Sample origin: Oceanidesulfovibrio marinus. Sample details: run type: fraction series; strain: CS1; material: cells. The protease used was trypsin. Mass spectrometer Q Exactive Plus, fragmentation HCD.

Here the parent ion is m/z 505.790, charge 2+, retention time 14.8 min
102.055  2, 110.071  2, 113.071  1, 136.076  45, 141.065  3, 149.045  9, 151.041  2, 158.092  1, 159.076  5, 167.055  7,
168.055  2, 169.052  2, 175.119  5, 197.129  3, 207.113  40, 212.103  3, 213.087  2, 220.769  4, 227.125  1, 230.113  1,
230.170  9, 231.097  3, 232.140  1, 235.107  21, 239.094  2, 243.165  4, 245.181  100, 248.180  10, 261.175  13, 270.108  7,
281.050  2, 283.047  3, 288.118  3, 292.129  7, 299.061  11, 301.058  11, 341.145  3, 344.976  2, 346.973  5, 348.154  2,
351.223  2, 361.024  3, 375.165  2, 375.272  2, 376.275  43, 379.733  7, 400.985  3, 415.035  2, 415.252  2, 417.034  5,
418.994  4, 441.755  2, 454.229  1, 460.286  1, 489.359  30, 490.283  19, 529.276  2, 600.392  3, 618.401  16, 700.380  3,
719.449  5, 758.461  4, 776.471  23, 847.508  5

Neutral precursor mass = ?
A neutral mass of 1009.565 Da follows from (m/z − 1.00728) × 2.

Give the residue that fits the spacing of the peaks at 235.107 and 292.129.
The observed gap, 57.022, agrees with the residue mass of glycine (G), 57.021.

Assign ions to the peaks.
376.275	y1+ +K[TMT6plex]
489.359	y2+ +I
618.401	y3+ +E
719.449	y4+ +T
776.471	y5+ +G
847.508	y6+ +A
235.107	b2+ +YA
292.129	b3+ +G
600.392	y3-H2O+
351.223	y4-H2O++
758.461	y5-H2O+
379.733	y5-H2O++
415.252	y6-H2O++
375.165	b4-H2O+
207.113	a2+
141.065	internal GT-H2O
159.076	internal GT
212.103	internal AGT-H2O
213.087	internal TE-H2O
230.113	internal AGT
231.097	internal TE
270.108	internal GTE-H2O
288.118	internal GTE
102.055	immonium E
136.076	immonium Y
230.170	tag ion

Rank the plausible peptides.
YAGTEIK[TMT6plex]
Confidence: very high

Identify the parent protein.
Co-chaperonin GroES (groES, A0A6P1ZKX3), residues 70 to 76.

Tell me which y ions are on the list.
y1, y2, y3, y4, y5 and y6.

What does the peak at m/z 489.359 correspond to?
m/z 489.359 represents y2+, namely the last 2 residues (IK), charge 1+.